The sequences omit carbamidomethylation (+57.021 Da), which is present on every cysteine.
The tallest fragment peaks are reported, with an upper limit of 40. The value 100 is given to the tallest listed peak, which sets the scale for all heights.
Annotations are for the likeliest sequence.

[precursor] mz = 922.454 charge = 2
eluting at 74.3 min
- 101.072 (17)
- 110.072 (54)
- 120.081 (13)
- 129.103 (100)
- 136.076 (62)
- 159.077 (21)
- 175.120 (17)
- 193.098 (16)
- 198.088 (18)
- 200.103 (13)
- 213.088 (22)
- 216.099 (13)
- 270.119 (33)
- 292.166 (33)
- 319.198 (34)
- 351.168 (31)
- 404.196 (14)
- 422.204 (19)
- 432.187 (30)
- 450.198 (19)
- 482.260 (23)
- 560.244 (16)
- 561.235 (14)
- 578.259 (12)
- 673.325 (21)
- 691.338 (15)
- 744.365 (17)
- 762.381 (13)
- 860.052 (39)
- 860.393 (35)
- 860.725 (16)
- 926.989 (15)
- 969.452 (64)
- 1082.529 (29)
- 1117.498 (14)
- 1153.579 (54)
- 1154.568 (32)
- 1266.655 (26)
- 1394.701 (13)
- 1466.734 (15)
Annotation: 319.20 -> y3+; 482.26 -> y4+; 969.45 -> y9+; 1082.53 -> y10+; 1153.58 -> y11+; 1266.66 -> y12+; 1394.70 -> y13+; 159.08 -> b2+; 216.10 -> b3+; 450.20 -> b5+; 578.26 -> b6+; 691.34 -> b7+; 762.38 -> b8+; 198.09 -> b3-H2O+; 432.19 -> b5-H2O+; 560.24 -> b6-H2O+; 561.24 -> b6-NH3+; 673.33 -> b7-H2O+; 744.37 -> b8-H2O+; 422.20 -> a5+; 200.10 -> AQ internal; 292.17 -> YK internal; 101.07 -> imm. Q; 136.08 -> imm. Y
Sequences that fit: {"GTGYAQIAIGTDDVYKTA": "99%"}
Elemental formula: C81H126N20O29; Explained intensity: 56%; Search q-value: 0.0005; Protein: Lactoylglutathione lyase (AXG93_939s1370, A0A176VLZ5); Protein positions: 299-316; Species: Marchantia polymorpha; Observed mass: 1842.893 Da; Stretches of unproven order: G1-T2, Y4-A5, G10-V14, K16-A18

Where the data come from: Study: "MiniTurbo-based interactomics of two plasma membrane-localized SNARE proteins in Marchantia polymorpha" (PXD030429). The biological source of the sample is Marchantia polymorpha. Digestion was done with trypsin. Spectra from Q Exactive, fragmentation method HCD.